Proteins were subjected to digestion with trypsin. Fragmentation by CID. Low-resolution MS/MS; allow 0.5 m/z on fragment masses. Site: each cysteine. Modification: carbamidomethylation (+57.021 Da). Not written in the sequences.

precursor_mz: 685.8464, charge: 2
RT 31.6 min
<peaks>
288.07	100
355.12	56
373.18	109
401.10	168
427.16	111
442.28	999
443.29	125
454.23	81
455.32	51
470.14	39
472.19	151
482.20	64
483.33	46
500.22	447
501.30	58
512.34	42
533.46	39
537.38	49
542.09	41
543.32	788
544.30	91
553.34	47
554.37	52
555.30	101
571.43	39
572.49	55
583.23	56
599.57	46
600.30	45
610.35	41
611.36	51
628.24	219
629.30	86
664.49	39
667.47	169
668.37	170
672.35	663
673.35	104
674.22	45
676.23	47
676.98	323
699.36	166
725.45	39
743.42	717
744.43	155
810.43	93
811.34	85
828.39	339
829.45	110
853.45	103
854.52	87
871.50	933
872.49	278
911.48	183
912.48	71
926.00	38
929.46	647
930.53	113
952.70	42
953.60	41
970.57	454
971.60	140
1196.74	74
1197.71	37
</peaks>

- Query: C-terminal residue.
  R, that is, arginine.

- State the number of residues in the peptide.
  Residues: 13.

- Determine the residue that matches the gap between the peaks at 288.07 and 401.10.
  The gap is 113.03, which matches leucine or isoleucine (L/I), residue mass 113.08.

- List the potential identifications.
  GDDIVQAETPGLR (confidence 99%)

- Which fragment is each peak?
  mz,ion
442.28,y4
871.50,y8
543.32,y5
743.42,y7
672.35,y6
929.46,b9
970.57,y9
500.22,b5
828.39,b8
676.98,parent-H2O++
872.49,y8 M+1
628.24,b6
911.48,b9-H2O
401.10,b4
699.36,b7
744.43,y7 M+1
472.19,a5
971.60,y9 M+1
443.29,y4 M+1
930.53,b9 M+1
829.45,b8 M+1
373.18,a4
673.35,y6 M+1
853.45,y8-H2O
288.07,b3
810.43,b8-H2O
544.30,y5 M+1
629.30,b6 M+1
482.20,b5-H2O
501.30,b5 M+1
611.36,b6-NH3
610.35,b6-H2O
725.45,y7-H2O

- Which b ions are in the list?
  b3, b4, b5, b6, b7, b8 and b9.

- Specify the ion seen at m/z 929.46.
  At m/z 929.46: b9, corresponding to the first 9 residues (GDDIVQAET), charge 1+.

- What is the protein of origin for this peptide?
  UTP--glucose-1-phosphate uridylyltransferase (gtaB, Q05852), residues 131 to 143.

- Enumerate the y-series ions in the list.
  y4, y5, y6, y7, y8 and y9.